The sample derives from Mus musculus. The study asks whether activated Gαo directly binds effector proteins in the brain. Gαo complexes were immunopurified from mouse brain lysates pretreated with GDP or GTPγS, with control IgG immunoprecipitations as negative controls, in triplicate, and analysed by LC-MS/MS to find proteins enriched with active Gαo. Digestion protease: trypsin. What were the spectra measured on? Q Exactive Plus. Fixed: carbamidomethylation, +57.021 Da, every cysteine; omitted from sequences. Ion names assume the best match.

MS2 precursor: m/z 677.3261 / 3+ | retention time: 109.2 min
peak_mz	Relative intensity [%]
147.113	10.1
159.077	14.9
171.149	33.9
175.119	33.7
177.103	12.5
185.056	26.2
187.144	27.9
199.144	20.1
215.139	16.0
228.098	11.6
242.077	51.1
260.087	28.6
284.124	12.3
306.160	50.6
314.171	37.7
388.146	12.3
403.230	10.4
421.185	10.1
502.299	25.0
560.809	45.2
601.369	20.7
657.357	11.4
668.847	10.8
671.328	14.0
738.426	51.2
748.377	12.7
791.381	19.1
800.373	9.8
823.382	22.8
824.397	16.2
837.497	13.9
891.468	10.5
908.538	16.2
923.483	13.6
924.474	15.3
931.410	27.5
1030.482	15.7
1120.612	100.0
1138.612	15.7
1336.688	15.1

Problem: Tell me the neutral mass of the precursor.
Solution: Evaluating 3 × (m/z − 1.00728) gives 2028.956 Da.

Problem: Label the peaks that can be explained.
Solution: 175.119 (y1 +R) | 306.160 (y2 +M) | 421.185 (y3 +D) | 671.328 (y5 +HL) | 800.373 (y6 +E) | 931.410 (y7 +M) | 1030.482 (y8 +V) | 823.382 (y15++) | 199.144 (b2 +VV) | 314.171 (b3 +D) | 791.381 (y15-CH4SO++) | 171.149 (a2) | 284.124 (internal DAP)

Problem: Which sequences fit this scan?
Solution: VVDAPGGGSM(+15.99)LVMEHLDMR
Estimated probability: 0.90
Also possible: nothing close
Another precursor seems to contribute: DSGAGFSASEPDAVHVVLDR (3+), giving 260.087 (b3) | 388.146 (b5) | 403.230 (y3) | 502.299 (y4) | 601.369 (y5) | 738.426 (y6) | 837.497 (y7) | 908.538 (y8) | 1120.612 (y10) | 1336.688 (y12)